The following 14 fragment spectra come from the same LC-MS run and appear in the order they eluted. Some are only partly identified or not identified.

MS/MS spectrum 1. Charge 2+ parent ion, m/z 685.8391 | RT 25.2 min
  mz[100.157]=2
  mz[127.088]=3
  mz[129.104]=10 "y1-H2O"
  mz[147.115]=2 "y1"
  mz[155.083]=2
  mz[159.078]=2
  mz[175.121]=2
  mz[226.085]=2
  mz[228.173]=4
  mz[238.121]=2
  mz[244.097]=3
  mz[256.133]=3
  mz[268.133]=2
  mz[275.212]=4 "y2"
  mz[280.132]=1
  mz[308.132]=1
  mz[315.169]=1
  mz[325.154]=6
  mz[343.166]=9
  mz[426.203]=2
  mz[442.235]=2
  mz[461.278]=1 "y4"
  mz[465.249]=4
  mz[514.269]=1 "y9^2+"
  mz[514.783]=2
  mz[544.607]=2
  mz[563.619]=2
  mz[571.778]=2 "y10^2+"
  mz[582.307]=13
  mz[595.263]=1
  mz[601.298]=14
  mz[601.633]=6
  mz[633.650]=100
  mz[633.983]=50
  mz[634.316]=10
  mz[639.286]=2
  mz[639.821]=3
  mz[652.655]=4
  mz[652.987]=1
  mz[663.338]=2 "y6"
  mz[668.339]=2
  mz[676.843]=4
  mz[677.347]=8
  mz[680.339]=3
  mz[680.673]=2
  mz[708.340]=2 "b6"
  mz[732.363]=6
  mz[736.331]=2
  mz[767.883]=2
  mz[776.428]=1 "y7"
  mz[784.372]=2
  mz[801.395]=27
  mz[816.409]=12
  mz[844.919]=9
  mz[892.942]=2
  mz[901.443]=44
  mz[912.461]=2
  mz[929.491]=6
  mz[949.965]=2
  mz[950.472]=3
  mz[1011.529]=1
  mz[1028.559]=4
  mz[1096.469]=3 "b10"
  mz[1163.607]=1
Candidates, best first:
1. VEDNHLSDADKK: 90%
Mods: none; Formula: C56H91N17O23; Intensity explained: 7%; Bond coverage: 7 of 11

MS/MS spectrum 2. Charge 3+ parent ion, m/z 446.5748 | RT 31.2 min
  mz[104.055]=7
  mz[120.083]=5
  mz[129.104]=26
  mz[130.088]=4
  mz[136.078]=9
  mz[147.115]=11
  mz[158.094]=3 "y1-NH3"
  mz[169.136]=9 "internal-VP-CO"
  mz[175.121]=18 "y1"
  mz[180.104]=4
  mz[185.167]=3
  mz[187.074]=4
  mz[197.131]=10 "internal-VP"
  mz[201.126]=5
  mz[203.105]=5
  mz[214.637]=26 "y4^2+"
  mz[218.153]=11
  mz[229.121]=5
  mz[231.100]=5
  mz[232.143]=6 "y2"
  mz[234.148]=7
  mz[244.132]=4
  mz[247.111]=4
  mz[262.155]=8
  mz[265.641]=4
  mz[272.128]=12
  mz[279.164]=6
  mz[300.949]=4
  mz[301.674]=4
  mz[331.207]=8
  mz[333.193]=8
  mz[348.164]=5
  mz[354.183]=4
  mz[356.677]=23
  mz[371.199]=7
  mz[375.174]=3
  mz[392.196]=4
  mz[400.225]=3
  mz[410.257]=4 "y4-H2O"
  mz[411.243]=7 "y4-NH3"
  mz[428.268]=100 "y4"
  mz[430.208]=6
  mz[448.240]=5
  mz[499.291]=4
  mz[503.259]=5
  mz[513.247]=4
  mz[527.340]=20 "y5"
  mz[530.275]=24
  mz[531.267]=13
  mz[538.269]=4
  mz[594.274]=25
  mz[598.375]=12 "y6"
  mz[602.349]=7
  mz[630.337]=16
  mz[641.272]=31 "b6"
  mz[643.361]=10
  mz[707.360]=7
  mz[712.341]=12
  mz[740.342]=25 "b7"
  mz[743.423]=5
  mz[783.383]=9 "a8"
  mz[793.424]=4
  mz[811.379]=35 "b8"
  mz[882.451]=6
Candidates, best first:
1. TD(-18.01)RDGNVAVPVGR: 30%
2. TDRD(-18.01)GNVAVPVGR: 30%
3. T(-18.01)DRDGNVAVPVGR: 30%

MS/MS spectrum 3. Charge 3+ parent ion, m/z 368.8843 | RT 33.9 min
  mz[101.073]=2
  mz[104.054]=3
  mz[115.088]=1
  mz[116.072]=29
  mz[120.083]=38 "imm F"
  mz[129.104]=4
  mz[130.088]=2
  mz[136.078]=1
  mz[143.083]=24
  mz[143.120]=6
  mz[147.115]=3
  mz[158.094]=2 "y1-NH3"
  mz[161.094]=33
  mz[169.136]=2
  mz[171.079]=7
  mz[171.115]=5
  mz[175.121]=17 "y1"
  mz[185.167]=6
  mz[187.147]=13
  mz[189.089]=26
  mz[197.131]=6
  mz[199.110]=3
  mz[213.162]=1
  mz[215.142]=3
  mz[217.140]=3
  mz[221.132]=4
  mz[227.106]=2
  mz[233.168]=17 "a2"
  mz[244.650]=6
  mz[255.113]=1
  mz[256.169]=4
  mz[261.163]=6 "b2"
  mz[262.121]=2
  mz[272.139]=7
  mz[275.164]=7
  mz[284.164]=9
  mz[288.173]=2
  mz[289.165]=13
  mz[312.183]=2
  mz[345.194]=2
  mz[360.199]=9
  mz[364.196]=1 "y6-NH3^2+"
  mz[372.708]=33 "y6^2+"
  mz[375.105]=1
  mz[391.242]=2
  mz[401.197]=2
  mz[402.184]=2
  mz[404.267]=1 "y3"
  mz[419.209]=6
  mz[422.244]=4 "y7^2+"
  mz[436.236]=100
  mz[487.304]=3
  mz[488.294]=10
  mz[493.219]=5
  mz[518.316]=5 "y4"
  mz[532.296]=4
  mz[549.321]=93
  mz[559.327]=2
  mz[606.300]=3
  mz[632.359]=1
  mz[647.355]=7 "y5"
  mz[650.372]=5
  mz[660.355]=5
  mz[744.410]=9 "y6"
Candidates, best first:
1. FLVPENTKR with an M+1 precursor: 99%
Mods: none; Formula: C50H82N14O14; Intensity explained: 22%; Bond coverage: 6 of 8

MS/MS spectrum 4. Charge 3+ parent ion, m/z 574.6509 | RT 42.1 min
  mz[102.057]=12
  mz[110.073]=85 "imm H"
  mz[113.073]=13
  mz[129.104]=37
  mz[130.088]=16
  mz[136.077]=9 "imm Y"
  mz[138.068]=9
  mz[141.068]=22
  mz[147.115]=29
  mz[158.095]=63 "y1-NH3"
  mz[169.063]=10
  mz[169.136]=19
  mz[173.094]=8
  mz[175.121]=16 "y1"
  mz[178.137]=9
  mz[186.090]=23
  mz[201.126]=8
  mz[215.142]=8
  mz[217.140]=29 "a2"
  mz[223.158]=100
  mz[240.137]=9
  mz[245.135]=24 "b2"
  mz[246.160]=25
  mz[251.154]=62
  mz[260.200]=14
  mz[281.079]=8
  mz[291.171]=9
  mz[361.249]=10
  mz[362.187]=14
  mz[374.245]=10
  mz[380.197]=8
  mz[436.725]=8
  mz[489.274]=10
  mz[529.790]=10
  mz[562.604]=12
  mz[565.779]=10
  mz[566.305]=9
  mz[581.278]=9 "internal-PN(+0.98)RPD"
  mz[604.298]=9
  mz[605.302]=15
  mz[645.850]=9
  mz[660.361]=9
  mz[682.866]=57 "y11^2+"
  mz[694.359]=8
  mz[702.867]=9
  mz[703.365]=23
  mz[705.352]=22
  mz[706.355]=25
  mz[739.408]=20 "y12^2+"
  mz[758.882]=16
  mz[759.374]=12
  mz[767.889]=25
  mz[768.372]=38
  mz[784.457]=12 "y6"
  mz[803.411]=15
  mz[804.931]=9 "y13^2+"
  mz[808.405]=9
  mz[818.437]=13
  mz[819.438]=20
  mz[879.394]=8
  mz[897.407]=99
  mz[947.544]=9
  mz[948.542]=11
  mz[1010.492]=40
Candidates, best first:
1. LMIPN(+0.98)RPDHPIVYR: 55%
2. other: 45%

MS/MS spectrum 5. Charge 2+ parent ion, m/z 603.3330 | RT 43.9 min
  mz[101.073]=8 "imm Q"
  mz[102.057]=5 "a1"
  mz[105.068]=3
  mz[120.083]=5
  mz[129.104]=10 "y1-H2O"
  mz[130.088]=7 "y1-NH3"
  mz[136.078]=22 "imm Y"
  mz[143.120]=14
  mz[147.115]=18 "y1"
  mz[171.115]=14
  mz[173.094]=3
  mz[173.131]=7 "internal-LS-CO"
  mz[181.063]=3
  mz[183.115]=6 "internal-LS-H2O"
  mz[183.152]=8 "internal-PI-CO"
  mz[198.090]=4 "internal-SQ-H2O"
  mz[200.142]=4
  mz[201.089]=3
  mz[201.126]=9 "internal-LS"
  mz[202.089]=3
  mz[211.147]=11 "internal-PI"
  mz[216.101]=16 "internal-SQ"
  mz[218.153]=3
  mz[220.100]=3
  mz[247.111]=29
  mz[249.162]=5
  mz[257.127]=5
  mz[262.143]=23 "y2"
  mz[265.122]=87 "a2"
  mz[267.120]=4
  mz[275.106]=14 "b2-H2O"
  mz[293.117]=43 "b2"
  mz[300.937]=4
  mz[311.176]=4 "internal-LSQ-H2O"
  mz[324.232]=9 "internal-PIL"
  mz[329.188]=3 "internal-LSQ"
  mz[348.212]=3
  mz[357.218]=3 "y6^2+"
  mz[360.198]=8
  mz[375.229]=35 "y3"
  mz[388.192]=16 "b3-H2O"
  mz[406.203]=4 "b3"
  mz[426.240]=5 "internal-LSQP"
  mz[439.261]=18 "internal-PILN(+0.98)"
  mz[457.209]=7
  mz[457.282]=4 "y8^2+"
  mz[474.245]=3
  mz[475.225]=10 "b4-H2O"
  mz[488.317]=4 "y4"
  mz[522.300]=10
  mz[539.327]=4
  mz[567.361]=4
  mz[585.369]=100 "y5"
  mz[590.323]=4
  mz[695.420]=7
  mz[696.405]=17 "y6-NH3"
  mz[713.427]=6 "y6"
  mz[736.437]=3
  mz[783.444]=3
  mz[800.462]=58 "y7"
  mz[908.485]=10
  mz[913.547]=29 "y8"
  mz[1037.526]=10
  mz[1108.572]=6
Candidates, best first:
1. EYLSQPILN(+0.98)K: 99%
Mods: deamidation on N9; Formula: C55H88N12O18; Intensity explained: 77%; Bond coverage: 8 of 9

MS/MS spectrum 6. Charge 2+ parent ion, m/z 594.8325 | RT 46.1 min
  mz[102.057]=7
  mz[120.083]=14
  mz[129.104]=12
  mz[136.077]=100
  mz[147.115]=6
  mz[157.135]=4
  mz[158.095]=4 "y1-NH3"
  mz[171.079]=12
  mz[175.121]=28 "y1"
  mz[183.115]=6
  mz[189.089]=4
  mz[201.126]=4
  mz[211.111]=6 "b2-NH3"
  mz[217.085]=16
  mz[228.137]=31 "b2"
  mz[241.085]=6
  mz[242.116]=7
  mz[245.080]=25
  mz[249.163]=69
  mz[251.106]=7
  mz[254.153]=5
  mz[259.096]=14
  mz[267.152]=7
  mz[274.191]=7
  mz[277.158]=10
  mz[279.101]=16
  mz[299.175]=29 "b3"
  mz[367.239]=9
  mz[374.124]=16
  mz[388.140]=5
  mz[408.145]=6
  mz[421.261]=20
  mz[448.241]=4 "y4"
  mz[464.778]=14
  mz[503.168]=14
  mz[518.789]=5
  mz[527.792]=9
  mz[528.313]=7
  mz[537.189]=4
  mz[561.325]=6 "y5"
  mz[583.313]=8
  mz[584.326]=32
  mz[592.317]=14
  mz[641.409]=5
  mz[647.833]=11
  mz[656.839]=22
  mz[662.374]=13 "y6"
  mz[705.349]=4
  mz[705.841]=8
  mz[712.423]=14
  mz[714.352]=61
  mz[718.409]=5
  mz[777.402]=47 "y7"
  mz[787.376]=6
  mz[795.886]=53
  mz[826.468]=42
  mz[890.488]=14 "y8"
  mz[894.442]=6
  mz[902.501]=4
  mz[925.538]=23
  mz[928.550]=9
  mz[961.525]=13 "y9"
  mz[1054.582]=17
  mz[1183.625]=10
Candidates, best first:
1. LNALN(+0.98)TIAMAR: 99%
Mods: deamidation on N5; Formula: C50H89N15O16S; Intensity explained: 19%; Bond coverage: 7 of 10

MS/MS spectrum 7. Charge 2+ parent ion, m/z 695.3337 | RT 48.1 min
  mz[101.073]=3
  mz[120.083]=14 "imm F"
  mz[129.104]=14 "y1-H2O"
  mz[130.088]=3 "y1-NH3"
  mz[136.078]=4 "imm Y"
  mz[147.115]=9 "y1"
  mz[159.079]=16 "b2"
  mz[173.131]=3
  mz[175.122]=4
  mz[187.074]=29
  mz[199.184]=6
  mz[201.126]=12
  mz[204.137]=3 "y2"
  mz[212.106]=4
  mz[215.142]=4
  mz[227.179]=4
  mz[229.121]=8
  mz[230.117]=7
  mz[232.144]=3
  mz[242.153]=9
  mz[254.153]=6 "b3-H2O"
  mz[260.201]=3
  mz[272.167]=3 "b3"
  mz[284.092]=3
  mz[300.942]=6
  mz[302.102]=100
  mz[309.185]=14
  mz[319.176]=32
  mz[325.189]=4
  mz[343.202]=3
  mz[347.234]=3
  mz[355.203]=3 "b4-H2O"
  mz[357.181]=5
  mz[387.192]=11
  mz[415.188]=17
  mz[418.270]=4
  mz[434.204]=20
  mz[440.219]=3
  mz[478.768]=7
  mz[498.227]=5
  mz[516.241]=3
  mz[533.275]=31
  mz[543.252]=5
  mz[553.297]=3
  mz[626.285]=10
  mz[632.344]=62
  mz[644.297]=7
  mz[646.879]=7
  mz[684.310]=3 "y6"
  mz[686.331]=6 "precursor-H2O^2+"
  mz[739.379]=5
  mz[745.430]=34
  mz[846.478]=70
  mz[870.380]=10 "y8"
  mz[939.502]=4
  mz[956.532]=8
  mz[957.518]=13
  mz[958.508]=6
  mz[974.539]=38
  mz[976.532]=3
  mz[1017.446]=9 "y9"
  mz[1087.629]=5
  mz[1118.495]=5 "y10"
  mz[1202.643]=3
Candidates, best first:
1. ASLTFGEAYMDGK: 90%
Mods: none; Formula: C61H92N14O21S; Intensity explained: 14%; Bond coverage: 7 of 12

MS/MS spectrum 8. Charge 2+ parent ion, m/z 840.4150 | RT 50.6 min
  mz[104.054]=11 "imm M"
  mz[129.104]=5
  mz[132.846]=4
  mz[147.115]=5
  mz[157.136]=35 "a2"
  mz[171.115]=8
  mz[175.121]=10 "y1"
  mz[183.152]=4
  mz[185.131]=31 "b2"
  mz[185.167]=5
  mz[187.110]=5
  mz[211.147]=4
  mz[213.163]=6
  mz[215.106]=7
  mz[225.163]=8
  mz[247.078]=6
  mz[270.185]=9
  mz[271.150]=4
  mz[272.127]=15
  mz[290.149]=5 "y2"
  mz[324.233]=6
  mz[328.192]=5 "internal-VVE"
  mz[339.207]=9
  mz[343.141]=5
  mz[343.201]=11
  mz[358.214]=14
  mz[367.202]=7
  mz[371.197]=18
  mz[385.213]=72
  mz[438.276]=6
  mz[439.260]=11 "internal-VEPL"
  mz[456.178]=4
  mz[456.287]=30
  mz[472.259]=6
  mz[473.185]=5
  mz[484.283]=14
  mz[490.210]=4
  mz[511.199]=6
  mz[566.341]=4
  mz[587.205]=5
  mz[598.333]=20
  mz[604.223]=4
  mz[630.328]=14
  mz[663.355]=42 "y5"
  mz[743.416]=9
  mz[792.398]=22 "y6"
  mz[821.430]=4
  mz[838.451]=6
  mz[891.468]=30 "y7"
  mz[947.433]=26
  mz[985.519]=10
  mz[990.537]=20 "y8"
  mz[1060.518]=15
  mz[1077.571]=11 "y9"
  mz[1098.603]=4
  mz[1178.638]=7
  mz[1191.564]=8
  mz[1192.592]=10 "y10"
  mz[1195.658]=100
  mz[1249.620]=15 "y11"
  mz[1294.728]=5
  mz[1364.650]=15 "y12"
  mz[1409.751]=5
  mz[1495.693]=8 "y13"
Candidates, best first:
1. AIMDGN(+0.98)SVVEPLYDR: 99%
Mods: deamidation on N6; Formula: C72H114N18O26S; Intensity explained: 33%; Bond coverage: 11 of 14

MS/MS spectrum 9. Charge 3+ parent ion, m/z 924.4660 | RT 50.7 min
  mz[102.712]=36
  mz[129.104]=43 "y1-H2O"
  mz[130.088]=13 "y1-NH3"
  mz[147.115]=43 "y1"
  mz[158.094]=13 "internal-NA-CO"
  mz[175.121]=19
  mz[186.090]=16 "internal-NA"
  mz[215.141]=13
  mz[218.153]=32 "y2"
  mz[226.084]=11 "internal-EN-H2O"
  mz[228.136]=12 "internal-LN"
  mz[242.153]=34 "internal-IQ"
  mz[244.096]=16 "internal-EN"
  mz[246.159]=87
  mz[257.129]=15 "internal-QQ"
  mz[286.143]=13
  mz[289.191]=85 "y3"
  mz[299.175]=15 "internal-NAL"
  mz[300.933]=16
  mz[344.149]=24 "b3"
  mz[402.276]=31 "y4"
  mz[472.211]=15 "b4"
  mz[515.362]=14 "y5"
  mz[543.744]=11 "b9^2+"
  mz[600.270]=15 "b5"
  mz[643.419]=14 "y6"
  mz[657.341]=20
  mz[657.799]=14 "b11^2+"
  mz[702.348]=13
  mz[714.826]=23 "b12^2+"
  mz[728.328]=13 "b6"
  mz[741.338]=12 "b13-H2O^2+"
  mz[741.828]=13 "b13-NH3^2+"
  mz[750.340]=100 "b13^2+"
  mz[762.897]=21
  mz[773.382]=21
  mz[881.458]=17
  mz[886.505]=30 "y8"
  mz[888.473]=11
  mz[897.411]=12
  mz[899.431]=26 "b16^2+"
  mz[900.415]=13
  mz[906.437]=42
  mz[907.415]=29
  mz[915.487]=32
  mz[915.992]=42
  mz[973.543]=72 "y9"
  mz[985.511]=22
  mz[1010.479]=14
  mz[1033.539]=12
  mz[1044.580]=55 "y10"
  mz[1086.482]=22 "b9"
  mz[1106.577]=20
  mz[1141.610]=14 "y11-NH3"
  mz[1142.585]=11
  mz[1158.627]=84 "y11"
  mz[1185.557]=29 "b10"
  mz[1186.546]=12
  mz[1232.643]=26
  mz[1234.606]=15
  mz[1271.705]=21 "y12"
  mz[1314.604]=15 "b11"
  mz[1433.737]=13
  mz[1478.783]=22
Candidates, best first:
1. DDIQQQKDDVENALNASNEQLIAAK with an M+1 precursor: 99%
Mods: none; Formula: C114H188N34O46; Intensity explained: 62%; Bond coverage: 19 of 24

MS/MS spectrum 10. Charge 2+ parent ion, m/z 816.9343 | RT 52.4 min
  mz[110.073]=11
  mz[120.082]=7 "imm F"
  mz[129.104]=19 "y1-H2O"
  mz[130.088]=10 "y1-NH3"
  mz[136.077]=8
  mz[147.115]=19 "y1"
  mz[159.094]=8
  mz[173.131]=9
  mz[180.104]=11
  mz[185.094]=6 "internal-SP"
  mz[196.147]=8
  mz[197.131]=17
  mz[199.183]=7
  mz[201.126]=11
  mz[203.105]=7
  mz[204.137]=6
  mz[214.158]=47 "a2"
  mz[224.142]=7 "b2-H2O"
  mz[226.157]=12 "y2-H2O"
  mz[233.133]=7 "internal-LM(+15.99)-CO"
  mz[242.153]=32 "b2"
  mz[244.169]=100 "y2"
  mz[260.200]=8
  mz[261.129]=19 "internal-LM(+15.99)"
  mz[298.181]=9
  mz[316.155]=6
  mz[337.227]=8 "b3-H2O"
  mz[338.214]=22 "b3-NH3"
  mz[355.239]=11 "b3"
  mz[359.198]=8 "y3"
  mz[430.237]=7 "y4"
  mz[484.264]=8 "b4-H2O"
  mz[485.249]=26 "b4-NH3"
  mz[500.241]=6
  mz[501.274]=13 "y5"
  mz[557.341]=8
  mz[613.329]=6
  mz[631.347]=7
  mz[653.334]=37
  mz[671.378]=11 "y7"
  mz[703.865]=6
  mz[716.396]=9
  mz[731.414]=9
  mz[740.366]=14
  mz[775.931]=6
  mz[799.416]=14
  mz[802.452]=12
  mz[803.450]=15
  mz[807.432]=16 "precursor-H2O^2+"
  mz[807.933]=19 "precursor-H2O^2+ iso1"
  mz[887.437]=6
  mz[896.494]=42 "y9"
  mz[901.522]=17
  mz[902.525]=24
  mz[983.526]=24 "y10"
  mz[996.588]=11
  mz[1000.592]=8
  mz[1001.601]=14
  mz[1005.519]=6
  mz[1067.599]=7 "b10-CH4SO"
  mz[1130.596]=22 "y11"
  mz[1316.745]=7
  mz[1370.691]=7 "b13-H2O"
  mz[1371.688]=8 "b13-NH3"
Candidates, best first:
1. QILM(+15.99)FSPQGLAADPK with an M+1 precursor: 99%
Mods: oxidation on M4; Formula: C73H118N18O22S; Intensity explained: 59%; Bond coverage: 11 of 14

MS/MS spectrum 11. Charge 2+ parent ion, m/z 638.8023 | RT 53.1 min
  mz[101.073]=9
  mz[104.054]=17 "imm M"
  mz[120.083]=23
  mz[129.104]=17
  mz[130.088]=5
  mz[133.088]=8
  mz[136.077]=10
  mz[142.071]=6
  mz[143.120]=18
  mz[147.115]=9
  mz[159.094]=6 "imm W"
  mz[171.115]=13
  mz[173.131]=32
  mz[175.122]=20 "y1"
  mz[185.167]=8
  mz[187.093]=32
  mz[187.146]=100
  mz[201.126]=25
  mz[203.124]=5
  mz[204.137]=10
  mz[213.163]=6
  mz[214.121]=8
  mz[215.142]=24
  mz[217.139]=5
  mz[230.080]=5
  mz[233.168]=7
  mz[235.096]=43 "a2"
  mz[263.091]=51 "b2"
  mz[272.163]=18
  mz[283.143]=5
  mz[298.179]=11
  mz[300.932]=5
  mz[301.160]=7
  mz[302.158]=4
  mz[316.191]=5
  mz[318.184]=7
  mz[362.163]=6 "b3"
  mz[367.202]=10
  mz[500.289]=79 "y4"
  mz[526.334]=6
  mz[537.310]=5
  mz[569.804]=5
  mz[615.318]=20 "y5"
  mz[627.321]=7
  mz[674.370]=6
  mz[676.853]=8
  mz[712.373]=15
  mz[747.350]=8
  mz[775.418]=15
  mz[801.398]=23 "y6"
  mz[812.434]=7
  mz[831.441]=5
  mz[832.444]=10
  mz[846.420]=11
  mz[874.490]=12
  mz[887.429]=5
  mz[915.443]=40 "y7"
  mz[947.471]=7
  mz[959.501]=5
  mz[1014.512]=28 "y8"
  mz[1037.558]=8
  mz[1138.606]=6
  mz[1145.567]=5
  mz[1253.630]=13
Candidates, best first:
1. MMVNWDPIDR: 99%
Mods: none; Formula: C55H85N15O16S2; Intensity explained: 35%; Bond coverage: 6 of 9

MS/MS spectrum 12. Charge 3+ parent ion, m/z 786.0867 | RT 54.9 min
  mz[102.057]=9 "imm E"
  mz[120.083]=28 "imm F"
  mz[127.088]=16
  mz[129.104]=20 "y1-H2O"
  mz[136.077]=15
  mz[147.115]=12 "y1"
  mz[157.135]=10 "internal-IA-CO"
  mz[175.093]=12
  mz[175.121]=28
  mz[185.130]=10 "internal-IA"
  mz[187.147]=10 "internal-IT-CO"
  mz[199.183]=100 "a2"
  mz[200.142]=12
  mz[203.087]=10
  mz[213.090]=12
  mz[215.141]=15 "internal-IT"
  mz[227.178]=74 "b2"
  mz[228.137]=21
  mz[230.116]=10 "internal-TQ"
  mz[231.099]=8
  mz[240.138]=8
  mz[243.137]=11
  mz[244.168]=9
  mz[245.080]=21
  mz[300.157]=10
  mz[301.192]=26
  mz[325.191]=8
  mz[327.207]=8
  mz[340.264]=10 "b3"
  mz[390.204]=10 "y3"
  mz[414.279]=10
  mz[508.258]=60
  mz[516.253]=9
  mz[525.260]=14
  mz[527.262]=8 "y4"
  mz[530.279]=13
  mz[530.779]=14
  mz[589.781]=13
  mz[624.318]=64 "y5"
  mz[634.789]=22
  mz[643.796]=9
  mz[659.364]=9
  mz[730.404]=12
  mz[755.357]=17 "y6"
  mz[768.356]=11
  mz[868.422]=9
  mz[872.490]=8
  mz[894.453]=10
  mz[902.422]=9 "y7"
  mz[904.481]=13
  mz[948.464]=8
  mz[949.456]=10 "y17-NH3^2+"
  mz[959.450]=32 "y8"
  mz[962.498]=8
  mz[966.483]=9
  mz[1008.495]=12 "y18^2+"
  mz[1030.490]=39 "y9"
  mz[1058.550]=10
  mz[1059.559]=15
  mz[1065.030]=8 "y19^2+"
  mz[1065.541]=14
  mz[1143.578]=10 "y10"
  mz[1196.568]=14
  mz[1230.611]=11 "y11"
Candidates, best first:
1. IIITQGLQEESIAGFMPHNEK with an M+1 precursor: 99%
Mods: none; Formula: C104H167N27O33S; Intensity explained: 49%; Bond coverage: 12 of 20

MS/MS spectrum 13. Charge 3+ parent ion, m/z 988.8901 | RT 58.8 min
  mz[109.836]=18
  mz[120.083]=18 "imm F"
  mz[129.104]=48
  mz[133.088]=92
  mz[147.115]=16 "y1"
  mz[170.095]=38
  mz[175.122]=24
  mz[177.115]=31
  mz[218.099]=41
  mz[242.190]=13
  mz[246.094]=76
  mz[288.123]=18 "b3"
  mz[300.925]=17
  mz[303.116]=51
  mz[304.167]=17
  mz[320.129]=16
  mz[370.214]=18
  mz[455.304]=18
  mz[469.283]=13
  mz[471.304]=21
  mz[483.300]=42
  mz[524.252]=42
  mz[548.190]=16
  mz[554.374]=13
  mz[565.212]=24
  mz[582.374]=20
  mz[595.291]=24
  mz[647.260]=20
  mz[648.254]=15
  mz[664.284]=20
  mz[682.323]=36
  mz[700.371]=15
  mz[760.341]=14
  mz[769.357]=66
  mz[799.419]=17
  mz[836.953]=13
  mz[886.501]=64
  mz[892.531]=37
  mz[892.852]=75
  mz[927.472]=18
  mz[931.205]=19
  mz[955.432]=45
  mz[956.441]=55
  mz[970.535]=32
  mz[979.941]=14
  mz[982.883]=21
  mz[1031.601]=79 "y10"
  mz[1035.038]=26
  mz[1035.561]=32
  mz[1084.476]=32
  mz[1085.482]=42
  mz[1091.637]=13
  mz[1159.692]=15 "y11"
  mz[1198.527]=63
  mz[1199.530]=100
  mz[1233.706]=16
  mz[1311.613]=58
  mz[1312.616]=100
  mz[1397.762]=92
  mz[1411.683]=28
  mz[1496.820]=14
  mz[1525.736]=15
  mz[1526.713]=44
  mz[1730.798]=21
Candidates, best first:
1. TADPLGNINHAIVMGSVIKPAVLATGFQK with an M+2 precursor: 35%
2. TADPLGNIN(+0.98)HAIVMGSVIKPAVLATGFQK with an M+1 precursor: 10%
3. TADPLGN(+0.98)INHAIVMGSVIKPAVLATGFQK with an M+1 precursor: 5%
4. other: 50%

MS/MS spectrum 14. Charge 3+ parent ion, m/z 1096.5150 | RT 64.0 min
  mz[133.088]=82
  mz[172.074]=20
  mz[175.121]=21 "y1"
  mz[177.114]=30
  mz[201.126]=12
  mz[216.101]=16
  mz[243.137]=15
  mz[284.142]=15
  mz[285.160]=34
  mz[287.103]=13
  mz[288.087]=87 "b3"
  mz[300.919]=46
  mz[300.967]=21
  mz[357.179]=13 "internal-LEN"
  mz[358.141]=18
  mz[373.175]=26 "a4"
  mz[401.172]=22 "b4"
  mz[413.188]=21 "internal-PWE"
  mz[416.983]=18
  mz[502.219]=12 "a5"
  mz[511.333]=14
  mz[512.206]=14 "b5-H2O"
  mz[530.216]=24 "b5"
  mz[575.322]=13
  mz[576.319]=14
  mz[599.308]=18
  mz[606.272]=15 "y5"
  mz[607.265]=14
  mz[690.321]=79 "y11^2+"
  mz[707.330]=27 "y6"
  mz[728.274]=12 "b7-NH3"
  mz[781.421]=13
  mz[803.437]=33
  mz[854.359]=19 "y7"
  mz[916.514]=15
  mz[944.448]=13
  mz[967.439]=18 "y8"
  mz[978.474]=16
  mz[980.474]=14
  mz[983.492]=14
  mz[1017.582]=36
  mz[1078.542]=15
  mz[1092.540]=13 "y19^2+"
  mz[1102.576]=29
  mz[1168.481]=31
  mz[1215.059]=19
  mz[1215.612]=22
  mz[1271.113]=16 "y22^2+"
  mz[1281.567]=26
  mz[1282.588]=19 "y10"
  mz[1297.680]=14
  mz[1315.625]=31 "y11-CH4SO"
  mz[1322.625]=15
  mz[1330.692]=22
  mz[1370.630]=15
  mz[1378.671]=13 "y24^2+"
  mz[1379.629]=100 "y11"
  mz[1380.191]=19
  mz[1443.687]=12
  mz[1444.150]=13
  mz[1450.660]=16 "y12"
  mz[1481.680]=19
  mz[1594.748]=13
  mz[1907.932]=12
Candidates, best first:
1. DGDLENTLEDVAQHANLAPWEIM(+15.99)TGMQDR with an M+2 precursor: 85%
2. other: 15%
Mods: oxidation on M23; Formula: C137H213N39O51S2; Intensity explained: 42%; Bond coverage: 13 of 28

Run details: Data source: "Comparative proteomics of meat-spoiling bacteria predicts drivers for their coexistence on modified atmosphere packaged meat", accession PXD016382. The sample: material: bacterial cells; medium: meat simulation medium; time: exponential growth phase. Proteins were digested with trypsin. Fragment spectra were generated by HCD and measured on Q Exactive HF-X.